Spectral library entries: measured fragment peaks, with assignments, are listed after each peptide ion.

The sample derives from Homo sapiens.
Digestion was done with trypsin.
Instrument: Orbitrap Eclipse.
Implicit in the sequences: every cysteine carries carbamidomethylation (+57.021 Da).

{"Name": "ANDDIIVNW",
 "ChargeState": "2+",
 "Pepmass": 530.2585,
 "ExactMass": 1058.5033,
 "peakList": {"86.096": [48.49, "L/I immonium"],"101.059": 11.81,"120.065": 9.31,"120.080": 12.45,"130.065": 8.80,"136.075": 16.81,"141.066": 9.75,"148.597": 9.82,"148.617": 9.38,"148.638": 12.68,"148.644": 11.72,"148.664": 49.41,"148.694": 100.00,"148.717": 29.59,"148.738": 15.55,"148.761": 10.50,"159.091": [41.58, "W immonium"],"169.061": [11.41, "b2-NH3"],"175.119": 11.13,"181.482": 20.87,"185.164": 9.99,"186.087": [19.08, "b2"],"188.070": 81.45,"199.181": 9.53,"205.097": [39.18, "y1"],"214.119": 21.08,"229.117": 9.27,"230.076": 10.10,"239.112": 8.75,"283.146": 18.59,"285.087": 15.15,"302.114": [41.06, "y2-NH3"],"319.141": [53.86, "y2"],"324.148": 16.44,"344.146": [21.30, "DDI internal"],"345.105": [10.68, "NDD internal"],"390.210": 47.56,"399.115": [11.88, "b4-NH3"],"401.184": [13.35, "y3-NH3"],"416.142": [41.67, "b4"],"417.151": 9.16,"418.211": [8.95, "y3"],"458.194": 15.44,"484.203": 13.11,"489.279": 38.62,"501.233": 30.81,"512.202": [15.80, "b5-NH3"],"555.349": 10.27,"571.285": 17.50,"597.290": 11.90,"614.316": [10.01, "a6"],"625.288": [21.26, "b6-NH3"],"642.313": [22.58, "b6"],"669.315": 22.42,"670.319": 28.76,"699.340": 9.31,"724.355": [10.56, "b7-NH3"],"750.381": 16.06,"804.426": 13.94,"857.395": [9.32, "y7-NH3"],"858.409": 9.97,"984.462": 10.02,"985.467": 24.13,"986.454": 9.53}}
Confidence: 99%

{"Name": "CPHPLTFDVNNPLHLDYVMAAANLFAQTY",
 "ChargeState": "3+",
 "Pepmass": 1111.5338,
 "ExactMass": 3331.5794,
 "peakList": {"117.682": 9.03,"120.081": [17.76, "F immonium"],"128.191": 8.48,"181.511": 100.00,"182.081": [15.49, "y1"],"200.103": [12.19, "AQ internal"],"283.129": [16.63, "y2"],"393.178": [22.45, "y3-H2O"],"394.160": [15.98, "y3-NH3"],"395.148": [21.63, "b3"],"712.350": 13.20,"765.805": 10.41,"779.044": 20.79,"817.418": 10.33,"821.899": [11.79, "b14 2+"],"902.094": 11.85,"929.483": 10.83,"935.945": [13.79, "b16 2+"],"936.463": 15.84,"948.540": 9.94,"966.465": 10.49,"1017.483": [26.46, "b17 2+"],"1017.985": [38.40, "b17 2+ 13C"],"1039.516": 16.36,"1067.017": [78.22, "b18 2+"],"1067.776": 10.37,"1075.556": 15.20,"1132.538": [33.64, "b19 2+"],"1168.061": [49.95, "b20 2+"],"1203.577": [35.72, "b21 2+"],"1224.131": 18.80,"1239.104": [24.82, "b22 2+"],"1239.584": 20.59,"1288.073": 16.96,"1296.105": [22.01, "b23 2+"],"1296.614": [52.78, "b23 2+ 13C"],"1297.635": 12.94,"1352.660": [23.11, "b24 2+"],"1353.657": 28.98,"1426.694": 16.63,"1461.730": [12.74, "b26 2+"],"1462.211": 18.81}}
Confidence: 99%

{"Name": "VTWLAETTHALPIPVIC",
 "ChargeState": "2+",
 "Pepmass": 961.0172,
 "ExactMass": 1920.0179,
 "peakList": {"108.291": 3.93,"159.092": [10.90, "W immonium"],"169.134": [12.84, "PV-CO internal"],"179.048": [30.18, "y1"],"181.486": 100.00,"183.148": [6.80, "LP-CO internal"],"197.128": [34.62, "PV internal"],"201.123": [5.87, "b2"],"211.145": [8.20, "LP internal"],"211.269": 4.06,"292.133": [62.45, "y2"],"308.156": 5.05,"310.213": [20.42, "IPV internal"],"312.183": 4.61,"470.742": 4.21,"488.255": [74.85, "y4"],"524.281": 5.82,"590.299": 5.20,"691.878": 5.24,"698.393": [10.64, "y6"],"724.352": 4.42,"1021.505": [9.28, "b9-H2O"],"1039.524": [12.43, "b9"],"1110.560": [35.13, "b10"],"1223.643": [73.54, "b11"],"1320.703": [10.68, "b12"],"1358.654": 6.73,"1405.776": 7.06,"1406.787": 8.27,"1433.781": [64.75, "b13"],"1469.770": 5.95,"1629.925": 7.37,"1630.910": 13.34}}
Confidence: 99%

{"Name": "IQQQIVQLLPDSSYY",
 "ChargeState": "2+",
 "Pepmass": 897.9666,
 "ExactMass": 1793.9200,
 "peakList": {"136.075": [31.71, "Y immonium"],"213.086": [13.65, "PD internal"],"223.106": [4.23, "SY-CO internal"],"228.133": [4.31, "VQ internal"],"240.097": 3.81,"242.148": [15.05, "b2"],"251.102": [5.90, "SY internal"],"257.123": [11.82, "QQ internal"],"282.108": [6.23, "PDS-H2O internal"],"300.118": [22.45, "PDS internal"],"320.124": 4.55,"341.217": [7.00, "QIV internal"],"345.144": [13.48, "y2"],"351.128": 13.12,"353.182": [5.35, "b3-NH3"],"355.231": [5.54, "QLL internal"],"368.154": 5.59,"369.140": 21.33,"370.208": [12.11, "b3"],"385.183": [8.23, "QQQ internal"],"387.150": [13.67, "PDSS internal"],"452.251": 6.40,"454.301": [7.59, "IVQL internal"],"481.242": [6.52, "b4-NH3"],"483.291": 6.21,"498.265": [19.04, "b4"],"504.208": 8.58,"514.193": 4.48,"522.218": 18.57,"532.202": 22.38,"550.214": [19.27, "PDSSY internal"],"565.338": 4.04,"566.331": 5.18,"567.387": 5.51,"580.314": 6.96,"582.357": 6.87,"583.361": 7.22,"594.325": [7.20, "b5-NH3"],"597.337": 6.02,"611.351": [18.73, "b5"],"663.297": 4.17,"679.409": 4.18,"693.398": [7.07, "b6-NH3"],"696.445": 4.08,"707.405": 6.10,"710.419": [17.80, "b6"],"713.275": [8.27, "y6-H2O"],"722.381": 4.20,"724.427": 4.27,"725.392": 4.26,"731.287": [100.00, "y6"],"806.471": 4.38,"821.456": [5.26, "b7-NH3"],"823.498": 8.18,"838.478": [18.26, "b7"],"844.372": [36.11, "y7"],"933.552": [3.99, "b8-H2O"],"934.537": [8.65, "b8-NH3"],"936.584": 4.56,"951.561": [36.55, "b8"],"965.581": 3.84,"1029.595": 4.65,"1047.631": 5.44,"1064.645": [24.04, "b9"]}}
Confidence: 99%